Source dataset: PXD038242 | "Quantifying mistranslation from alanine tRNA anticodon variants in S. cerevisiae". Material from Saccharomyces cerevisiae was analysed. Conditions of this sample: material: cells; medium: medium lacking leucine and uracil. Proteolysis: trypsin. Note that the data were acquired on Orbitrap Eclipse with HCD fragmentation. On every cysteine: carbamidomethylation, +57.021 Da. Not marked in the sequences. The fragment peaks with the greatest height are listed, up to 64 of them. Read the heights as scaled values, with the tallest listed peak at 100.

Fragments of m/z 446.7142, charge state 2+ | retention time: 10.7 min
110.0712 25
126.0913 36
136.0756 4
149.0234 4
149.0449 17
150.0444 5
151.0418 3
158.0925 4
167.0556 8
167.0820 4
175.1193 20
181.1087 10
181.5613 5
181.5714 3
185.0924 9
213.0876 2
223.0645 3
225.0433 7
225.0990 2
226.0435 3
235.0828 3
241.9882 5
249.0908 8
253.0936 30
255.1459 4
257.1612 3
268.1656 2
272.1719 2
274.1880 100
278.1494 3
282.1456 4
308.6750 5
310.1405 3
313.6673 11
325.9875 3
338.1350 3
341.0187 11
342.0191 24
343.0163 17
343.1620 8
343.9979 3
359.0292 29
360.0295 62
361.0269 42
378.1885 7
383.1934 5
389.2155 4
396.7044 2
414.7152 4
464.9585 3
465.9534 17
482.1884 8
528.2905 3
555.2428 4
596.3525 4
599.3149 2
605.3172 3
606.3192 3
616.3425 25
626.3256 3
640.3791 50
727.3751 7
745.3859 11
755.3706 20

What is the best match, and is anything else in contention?
M[+15.9949]EK[+42.0106]GDVR (high)

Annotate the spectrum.
y1+ 175.1193; y2+ 274.1880; y3+ 389.2155; y5+ 616.3425; y5++ 308.6750; y6+ 745.3859; y1-NH3+ 158.0925; y2-NH3+ 257.1612; y5-NH3+ 599.3149; y6-H2O+ 727.3751; b2-CH4SO+ 213.0876; b3-CH4SO+ 383.1934; b5-CH4SO+ 555.2428; a2+ 249.0908; parent-CH4SO++ 414.7152; internal K[+42.0106]GD 343.1620; Imm-K(ac)-NH3 126.0913

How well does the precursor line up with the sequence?
Expected m/z 446.7133; deviation +2.0 ppm.